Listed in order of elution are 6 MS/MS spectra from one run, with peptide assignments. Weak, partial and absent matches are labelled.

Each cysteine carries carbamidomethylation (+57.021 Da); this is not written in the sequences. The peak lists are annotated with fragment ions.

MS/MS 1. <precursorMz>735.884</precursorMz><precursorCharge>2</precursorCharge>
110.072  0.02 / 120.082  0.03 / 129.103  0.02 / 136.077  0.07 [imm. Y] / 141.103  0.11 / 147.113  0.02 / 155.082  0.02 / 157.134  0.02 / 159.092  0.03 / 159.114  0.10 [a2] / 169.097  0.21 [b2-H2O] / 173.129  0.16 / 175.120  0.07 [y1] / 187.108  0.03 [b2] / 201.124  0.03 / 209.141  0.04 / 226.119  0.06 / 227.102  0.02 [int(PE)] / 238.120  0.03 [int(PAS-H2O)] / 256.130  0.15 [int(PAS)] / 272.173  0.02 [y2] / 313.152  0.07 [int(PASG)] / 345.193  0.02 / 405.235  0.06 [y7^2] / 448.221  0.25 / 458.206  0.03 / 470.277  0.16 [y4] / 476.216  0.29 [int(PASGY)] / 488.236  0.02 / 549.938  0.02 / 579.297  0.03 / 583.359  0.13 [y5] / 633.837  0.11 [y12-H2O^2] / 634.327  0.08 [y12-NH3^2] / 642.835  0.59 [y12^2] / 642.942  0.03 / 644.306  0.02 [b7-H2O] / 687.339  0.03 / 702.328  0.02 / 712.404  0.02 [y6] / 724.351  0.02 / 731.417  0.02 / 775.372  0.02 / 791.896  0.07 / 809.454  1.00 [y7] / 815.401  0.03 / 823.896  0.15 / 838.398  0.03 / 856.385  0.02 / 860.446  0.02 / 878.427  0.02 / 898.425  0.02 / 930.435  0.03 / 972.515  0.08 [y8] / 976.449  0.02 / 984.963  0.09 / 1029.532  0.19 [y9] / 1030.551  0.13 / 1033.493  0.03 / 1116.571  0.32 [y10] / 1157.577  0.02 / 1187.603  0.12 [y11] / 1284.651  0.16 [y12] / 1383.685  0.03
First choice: SVPASGYPELPTPR
Chance of being right: 99%
Cleavages seen: 11 of 13
Neutral mass: 1469.753 Da

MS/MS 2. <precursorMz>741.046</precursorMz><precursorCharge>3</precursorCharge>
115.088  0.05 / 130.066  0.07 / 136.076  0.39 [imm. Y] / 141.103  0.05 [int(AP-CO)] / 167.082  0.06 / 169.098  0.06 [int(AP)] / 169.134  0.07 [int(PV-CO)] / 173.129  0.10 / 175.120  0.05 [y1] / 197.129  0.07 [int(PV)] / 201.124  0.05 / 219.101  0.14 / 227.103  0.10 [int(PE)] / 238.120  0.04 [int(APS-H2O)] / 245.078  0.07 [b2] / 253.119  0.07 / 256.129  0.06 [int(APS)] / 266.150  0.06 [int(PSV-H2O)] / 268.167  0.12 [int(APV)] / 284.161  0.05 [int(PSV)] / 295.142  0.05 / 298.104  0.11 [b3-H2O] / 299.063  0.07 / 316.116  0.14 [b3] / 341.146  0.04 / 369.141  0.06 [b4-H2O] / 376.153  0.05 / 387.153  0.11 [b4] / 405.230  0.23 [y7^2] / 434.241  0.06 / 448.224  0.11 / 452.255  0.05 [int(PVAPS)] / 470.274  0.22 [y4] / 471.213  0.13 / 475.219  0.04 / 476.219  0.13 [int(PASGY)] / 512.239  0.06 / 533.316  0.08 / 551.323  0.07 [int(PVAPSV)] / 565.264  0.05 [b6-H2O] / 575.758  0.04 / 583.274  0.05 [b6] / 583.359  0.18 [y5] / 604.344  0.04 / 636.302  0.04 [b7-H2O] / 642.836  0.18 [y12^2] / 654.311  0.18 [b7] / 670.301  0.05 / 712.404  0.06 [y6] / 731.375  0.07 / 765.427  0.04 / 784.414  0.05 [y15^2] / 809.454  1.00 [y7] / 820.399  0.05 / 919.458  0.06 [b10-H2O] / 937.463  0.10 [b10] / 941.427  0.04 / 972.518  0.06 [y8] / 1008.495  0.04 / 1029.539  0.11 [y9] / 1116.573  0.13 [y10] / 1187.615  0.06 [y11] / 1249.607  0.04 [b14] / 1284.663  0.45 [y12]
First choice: EDAAPVAPSVPASGYPELPTPR
Chance of being right: 99%
Cleavages seen: 15 of 21
Neutral mass: 2220.116 Da

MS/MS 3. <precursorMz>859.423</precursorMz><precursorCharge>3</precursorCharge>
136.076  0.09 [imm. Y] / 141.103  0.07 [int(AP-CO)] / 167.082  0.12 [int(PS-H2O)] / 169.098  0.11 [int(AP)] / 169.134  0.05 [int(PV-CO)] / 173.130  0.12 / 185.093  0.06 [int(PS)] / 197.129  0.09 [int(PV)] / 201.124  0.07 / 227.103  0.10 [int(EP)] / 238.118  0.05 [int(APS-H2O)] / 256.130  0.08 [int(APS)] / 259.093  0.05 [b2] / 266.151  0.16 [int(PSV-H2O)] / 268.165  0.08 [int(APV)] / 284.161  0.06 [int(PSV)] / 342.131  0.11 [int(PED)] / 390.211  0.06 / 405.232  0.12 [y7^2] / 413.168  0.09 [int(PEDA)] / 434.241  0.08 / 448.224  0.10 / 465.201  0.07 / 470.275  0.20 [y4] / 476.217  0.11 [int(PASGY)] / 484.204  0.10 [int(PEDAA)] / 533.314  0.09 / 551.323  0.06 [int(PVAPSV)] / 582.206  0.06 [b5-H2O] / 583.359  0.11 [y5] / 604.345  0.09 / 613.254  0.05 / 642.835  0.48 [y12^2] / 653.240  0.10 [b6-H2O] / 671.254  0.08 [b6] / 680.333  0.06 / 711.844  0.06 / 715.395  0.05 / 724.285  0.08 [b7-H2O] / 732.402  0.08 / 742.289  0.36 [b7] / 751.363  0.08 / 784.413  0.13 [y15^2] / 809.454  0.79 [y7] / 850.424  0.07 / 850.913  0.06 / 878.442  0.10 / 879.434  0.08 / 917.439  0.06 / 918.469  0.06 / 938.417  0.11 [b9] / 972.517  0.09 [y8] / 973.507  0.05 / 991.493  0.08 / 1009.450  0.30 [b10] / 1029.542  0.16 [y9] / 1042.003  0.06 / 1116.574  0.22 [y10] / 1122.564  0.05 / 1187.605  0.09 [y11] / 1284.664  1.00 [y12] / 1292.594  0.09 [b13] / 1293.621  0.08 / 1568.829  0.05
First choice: EEPEDAAPVAPSVPASGYPELPTPR
Chance of being right: 99%
Cleavages seen: 13 of 24
Neutral mass: 2575.247 Da

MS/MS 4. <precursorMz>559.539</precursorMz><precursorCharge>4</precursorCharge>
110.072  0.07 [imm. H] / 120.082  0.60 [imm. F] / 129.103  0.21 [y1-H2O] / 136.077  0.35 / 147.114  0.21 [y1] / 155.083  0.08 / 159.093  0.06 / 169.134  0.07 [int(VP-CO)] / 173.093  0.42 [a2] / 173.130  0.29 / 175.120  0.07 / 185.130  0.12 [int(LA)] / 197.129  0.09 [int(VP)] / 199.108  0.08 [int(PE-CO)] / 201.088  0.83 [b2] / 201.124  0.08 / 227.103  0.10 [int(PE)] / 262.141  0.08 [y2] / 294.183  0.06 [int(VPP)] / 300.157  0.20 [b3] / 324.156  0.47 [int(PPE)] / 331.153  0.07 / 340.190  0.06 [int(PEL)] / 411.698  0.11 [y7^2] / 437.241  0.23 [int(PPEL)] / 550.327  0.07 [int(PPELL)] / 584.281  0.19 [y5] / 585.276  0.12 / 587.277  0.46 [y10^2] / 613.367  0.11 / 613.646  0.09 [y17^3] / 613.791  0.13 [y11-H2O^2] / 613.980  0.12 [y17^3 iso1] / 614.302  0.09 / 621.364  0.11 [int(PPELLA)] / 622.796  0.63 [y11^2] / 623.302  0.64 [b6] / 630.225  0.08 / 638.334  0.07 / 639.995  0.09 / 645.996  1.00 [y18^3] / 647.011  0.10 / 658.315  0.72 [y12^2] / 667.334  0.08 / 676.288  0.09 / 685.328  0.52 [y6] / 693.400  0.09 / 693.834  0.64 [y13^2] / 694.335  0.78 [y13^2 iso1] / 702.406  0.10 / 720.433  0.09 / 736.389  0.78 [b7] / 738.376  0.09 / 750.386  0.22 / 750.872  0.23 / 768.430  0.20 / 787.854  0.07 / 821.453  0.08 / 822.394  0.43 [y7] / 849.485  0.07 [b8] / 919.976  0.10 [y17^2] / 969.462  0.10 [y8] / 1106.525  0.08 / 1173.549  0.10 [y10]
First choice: AEVPPELLAAAGFFHTGHQDK
Chance of being right: 99%
Cleavages seen: 15 of 20
Neutral mass: 2234.127 Da

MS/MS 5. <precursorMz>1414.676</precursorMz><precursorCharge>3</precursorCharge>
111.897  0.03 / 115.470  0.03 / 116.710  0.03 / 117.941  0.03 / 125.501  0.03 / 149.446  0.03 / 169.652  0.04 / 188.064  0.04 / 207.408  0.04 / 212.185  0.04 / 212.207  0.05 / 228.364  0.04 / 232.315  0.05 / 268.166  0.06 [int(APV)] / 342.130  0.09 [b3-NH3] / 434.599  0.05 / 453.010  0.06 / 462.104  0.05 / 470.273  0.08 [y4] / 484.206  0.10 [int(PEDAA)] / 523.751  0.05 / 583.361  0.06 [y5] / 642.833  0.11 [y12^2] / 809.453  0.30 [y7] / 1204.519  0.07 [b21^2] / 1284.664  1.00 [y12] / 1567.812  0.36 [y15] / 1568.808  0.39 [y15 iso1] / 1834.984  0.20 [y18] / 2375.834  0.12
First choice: QETHSQ[+0.9840]LLGSWDPWEEPEDAAPVAPSVPASGYPELPTPR
Chance of being right: 25%
Other candidates: QETHSQLLGSWDPWEEPEDAAPVAPSVPASGYPELPTPR via the M+1 peak [25%]; Q[+0.9840]ETHSQLLGSWDPWEEPEDAAPVAPSVPASGYPELPTPR [5%]; something unlisted [45%]
Neutral mass: 4241.006 Da

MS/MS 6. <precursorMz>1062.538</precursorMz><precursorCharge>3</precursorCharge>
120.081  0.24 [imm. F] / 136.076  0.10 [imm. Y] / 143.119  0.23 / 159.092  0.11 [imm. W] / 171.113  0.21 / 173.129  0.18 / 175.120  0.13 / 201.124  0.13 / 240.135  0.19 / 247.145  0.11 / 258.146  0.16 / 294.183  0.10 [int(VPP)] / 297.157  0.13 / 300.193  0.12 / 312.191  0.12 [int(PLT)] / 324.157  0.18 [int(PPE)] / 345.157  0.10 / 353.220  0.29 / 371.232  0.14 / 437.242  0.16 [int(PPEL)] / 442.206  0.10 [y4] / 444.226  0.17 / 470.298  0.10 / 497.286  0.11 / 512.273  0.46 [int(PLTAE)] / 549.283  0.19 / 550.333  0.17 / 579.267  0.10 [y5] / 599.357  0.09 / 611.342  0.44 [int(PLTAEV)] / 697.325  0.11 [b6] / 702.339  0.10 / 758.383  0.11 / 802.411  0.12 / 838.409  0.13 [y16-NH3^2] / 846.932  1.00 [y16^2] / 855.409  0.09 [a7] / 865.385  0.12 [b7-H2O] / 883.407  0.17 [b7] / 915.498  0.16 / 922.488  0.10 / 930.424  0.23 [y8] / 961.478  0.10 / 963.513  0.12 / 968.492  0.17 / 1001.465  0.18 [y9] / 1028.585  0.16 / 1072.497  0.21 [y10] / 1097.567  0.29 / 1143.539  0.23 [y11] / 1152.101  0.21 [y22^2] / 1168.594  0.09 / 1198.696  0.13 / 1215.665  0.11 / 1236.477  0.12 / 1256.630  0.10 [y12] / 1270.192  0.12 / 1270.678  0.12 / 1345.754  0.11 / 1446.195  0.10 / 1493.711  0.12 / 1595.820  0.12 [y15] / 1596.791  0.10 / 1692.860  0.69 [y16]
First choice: LASFYDWPLTAEVPPELLAAAGFFHTGHQ
Chance of being right: 90%
Cleavages seen: 11 of 28
Neutral mass: 3184.592 Da

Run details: Source species: Homo sapiens. How were the ions fragmented? By HCD.